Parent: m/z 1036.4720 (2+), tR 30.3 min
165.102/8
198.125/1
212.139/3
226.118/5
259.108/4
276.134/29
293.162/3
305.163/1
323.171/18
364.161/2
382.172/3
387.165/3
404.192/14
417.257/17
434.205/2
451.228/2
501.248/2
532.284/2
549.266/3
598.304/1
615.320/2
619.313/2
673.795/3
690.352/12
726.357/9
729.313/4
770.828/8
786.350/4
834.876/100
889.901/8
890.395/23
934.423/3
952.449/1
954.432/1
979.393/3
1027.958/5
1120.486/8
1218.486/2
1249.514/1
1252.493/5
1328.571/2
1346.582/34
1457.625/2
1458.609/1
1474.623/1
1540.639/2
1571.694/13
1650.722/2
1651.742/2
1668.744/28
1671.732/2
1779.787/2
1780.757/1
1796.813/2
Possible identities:
1) FQQPPQPEGEEDASDGGRK (prob. 0.99)
Modifications: none
Chemical formula: C86H130N26O34
Calculated mass: 2070.9243 Da
Precursor mass error: +2.5 ppm
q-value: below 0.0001
Protein: RNA cytosine C(5)-methyltransferase NSUN2 (Nsun2, Q1HFZ0)
Location: 10-28
Taxon: Mus musculus
Neutral mass: 2070.929 Da
Assignments: 834.876 = y_16^2+; 1346.582 = y_13; 276.134 = b_2; 1668.744 = y_16; 890.395 = y_17-NH3^2+; 323.171 = internal-QPP; 417.257 = y_4; 404.192 = b_3; 1571.694 = y_15; 690.352 = y_7; 726.357 = b_6; 889.901 = y_17-H2O^2+; 1120.486 = y_11; 226.118 = internal-QP; 1027.958 = parent-NH3^2+; 259.108 = b_2-NH3; 786.350 = y_15^2+; 729.313 = y_14-NH3^2+; 387.165 = b_3-NH3; 934.423 = y_9; 549.266 = internal-PPQPE; 673.795 = y_13^2+; 1779.787 = y_17-NH3; 619.313 = y_6; 501.248 = b_4; 1328.571 = y_13-H2O; 1650.722 = y_16-H2O; 451.228 = internal-QQPP; 1457.625 = y_14-NH3; 532.284 = y_5; 1796.813 = y_17; 198.125 = internal-QP-CO; 598.304 = b_5; 952.449 = b_8

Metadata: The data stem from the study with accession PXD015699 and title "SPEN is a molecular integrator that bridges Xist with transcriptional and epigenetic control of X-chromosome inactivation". The biological source of the sample is Mus musculus. Experimental condition: material: nuclear extract; extract: GFP-trap immunoprecipitate. Proteolytic enzyme: trypsin. Recorded with HCD fragmentation (instrument: Q Exactive HF-X).